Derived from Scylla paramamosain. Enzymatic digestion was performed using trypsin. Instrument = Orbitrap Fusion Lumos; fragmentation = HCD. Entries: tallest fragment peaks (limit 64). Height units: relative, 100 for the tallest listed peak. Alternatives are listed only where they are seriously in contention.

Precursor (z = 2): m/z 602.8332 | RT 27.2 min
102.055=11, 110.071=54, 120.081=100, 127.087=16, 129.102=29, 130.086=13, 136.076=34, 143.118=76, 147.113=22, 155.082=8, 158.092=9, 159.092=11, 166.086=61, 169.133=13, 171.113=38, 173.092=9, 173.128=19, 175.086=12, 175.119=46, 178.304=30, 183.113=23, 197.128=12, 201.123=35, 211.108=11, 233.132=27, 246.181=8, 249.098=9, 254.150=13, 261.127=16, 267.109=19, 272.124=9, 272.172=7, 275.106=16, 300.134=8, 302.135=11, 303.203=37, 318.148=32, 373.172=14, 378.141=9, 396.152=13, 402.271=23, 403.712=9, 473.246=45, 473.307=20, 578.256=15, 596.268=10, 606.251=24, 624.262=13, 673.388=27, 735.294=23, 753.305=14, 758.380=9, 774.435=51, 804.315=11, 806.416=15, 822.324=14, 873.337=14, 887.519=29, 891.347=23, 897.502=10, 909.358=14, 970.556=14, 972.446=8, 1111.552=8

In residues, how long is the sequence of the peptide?
Residues: 12.

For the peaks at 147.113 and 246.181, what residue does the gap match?
Spacing 99.068 -> valine (V), residue mass 99.068.

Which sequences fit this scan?
AVM[Oxidation]LTAEAVGVK (99%)

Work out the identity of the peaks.
mz,ion
143.118,a2
774.435,y8
171.113,b2
303.203,y3
318.148,b3
887.519,y9
129.102,y1-H2O
673.388,y7
402.271,y4
147.113,y1
473.307,y5
373.172,TAEA internal
970.556,y10-CH4SO
130.086,y1-NH3
254.150,b3-CH4SO
102.055,imm. E
302.135,TAE internal
272.124,AEA internal
300.134,b3-H2O
246.181,y2

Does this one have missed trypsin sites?
No.

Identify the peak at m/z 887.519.
m/z 887.519: y9, the last 9 residues (LTAEAVGVK), charge 1+.

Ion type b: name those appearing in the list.
b2 and b3.

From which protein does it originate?
Uncharacterized protein (O3P69_015246, A0AAW0T4L7), residues 53 to 64.